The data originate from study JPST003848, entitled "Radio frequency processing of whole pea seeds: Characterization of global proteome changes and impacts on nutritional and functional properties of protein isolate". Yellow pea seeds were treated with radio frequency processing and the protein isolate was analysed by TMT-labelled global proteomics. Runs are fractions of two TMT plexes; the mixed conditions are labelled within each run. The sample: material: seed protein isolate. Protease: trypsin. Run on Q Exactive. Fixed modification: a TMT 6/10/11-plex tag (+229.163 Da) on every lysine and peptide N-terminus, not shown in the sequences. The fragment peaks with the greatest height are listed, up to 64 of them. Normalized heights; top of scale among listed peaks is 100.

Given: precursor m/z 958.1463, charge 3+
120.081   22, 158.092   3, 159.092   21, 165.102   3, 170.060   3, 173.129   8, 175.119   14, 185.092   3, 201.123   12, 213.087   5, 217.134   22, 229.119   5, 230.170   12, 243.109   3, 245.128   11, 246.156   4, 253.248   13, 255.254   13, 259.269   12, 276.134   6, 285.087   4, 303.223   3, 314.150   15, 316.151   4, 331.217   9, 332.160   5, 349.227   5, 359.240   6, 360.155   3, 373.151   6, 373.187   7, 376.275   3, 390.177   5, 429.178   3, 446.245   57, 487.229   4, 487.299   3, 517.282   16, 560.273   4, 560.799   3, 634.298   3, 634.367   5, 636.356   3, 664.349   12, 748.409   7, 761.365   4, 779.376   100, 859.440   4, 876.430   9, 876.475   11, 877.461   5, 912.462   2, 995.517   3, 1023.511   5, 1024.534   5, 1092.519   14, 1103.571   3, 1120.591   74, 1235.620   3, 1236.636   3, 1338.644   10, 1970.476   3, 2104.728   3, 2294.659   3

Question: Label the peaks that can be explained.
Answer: 175.119 (y1+), 246.156 (y2+), 359.240 (y3+), 487.299 (y4+), 634.367 (y5+), 748.409 (y6+), 876.475 (y7+), 1120.591 (y9+), 560.799 (y9++), 1235.620 (y10+), 331.217 (b1+), 446.245 (b2+), 517.282 (b3+), 664.349 (b4+), 779.376 (b5+), 876.430 (b6+), 1338.644 (b10+), 158.092 (y1-NH3+), 859.440 (y7-NH3+), 1103.571 (y9-NH3+), 761.365 (b5-H2O+), 1092.519 (b8-H2O+), 303.223 (a1+), 636.356 (a4+), 173.129 (internal SL-CO), 185.092 (internal DP-CO), 201.123 (internal SL), 213.087 (internal DP), 217.134 (internal PF-CO), 229.119 (internal LD), 243.109 (internal QN), 245.128 (internal PF), 276.134 (internal FQ), 314.150 (internal PFS-H2O), 316.151 (internal SLD), 332.160 (internal PFS), 360.155 (internal FDP), 373.187 (internal PFQ), 390.177 (internal FQN), 487.229 (internal PFQN), 560.273 (internal PFSLD), 634.298 (internal PFQNF), 120.081 (imm F), 159.092 (imm W), 230.170 (intact tag)

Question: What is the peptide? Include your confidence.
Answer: TN(deam)AFDPFSLDLWDPFQNFQLAR [99%]

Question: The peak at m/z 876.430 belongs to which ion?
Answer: That peak, m/z 876.430, is b6+: the first 6 residues (TNAFDP), charge 1+.

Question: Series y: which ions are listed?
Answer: y1, y2, y3, y4, y5, y6, y7, y9 and y10.

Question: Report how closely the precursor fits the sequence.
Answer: Theory gives m/z 958.1430; the error is then +3.5 ppm.